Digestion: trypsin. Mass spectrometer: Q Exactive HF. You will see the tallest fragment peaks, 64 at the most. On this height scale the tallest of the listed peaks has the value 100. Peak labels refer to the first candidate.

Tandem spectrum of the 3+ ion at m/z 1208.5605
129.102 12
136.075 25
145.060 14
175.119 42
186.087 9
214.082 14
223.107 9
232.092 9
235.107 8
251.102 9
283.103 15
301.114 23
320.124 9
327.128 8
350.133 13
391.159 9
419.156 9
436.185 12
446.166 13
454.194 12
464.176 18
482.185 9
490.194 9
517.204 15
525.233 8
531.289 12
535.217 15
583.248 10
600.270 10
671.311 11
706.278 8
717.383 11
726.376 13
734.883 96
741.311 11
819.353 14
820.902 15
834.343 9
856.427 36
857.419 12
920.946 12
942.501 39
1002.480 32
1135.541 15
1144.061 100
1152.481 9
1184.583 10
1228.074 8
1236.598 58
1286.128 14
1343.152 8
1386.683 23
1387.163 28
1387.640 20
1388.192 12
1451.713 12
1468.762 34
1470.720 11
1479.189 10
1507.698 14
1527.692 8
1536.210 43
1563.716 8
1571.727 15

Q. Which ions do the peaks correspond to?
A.
175.119  y1
531.289  y4
717.383  y6
942.501  y8
1184.583  y10
1468.762  y12
734.883  y12++
820.902  y14++
856.427  y15++
920.946  y16++
1002.480  y17++
1144.061  y20++
1236.598  y22++
1286.128  y23++
1343.152  y24++
1386.683  y25++
1479.189  y27++
1507.698  y28++
1536.210  y29++
1571.727  y30++
145.060  b2
232.092  b3
482.185  b5
1152.481  b13
1451.713  y12-NH3
726.376  y12-NH3++
1135.541  y20-NH3++
1228.074  y22-NH3++
1527.692  y29-NH3++
214.082  b3-H2O
301.114  b4-H2O
464.176  b5-H2O
535.217  b6-H2O
706.278  b9-H2O
834.343  b10-H2O
454.194  a5
186.087  internal GQ
223.107  internal SY-CO
235.107  internal YA
251.102  internal SY
136.075  Imm-Y

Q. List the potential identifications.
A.
1) SGSSYAGGGQSNVGQPSVYEAGDQRNQPQSVLNER, very high, 99%